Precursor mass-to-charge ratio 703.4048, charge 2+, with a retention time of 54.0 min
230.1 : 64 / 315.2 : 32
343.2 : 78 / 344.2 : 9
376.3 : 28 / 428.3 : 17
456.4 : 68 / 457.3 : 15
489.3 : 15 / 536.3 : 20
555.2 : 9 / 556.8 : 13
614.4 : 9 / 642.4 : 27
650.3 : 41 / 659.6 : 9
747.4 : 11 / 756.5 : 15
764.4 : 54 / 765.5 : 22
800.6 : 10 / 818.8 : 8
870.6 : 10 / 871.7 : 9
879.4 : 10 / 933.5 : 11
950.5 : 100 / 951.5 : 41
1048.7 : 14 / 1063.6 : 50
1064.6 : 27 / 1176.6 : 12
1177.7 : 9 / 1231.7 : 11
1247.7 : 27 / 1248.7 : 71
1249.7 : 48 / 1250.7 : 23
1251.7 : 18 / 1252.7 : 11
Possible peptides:
1. [TMT6plex]-LIWNNC[Carbamidomethyl]K[TMT6plex], 99%
Mods: a TMT 6/10/11-plex tag on the N-terminus, carbamidomethylation on C6 and a TMT 6/10/11-plex tag on K7 | Precursor error: -0.2 ppm | Explained intensity: 63%
Fragment matches: 376.3 is y1, 536.3 is y2, 650.3 is y3, 764.4 is y4, 950.5 is y5, 1063.6 is y6, 343.2 is b1, 456.4 is b2, 642.4 is b3, 756.5 is b4, 870.6 is b5, 747.4 is y4-NH3, 933.5 is y5-NH3, 315.2 is a1, 428.3 is a2, 614.4 is a3, 457.3 is b2 iso1, 765.5 is y4 iso1, 951.5 is y5 iso1, 1064.6 is y6 iso1

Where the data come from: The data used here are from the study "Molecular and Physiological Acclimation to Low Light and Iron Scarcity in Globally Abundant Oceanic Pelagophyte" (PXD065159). The sample was sourced from Pelagomonas calceolata. Experimental condition: strain: CCMP1756; material: cells; medium: Aquil synthetic seawater; mixed conditions: iron replete, deplete and resupply at high and low light, day and night, plus pooled reference; fraction: 3. Protein cleavage by trypsin. For these measurements the instrument was LTQ Orbitrap Velos and fragmentation was done by CID. Fragments were measured at unit resolution, so match them within 0.5 m/z.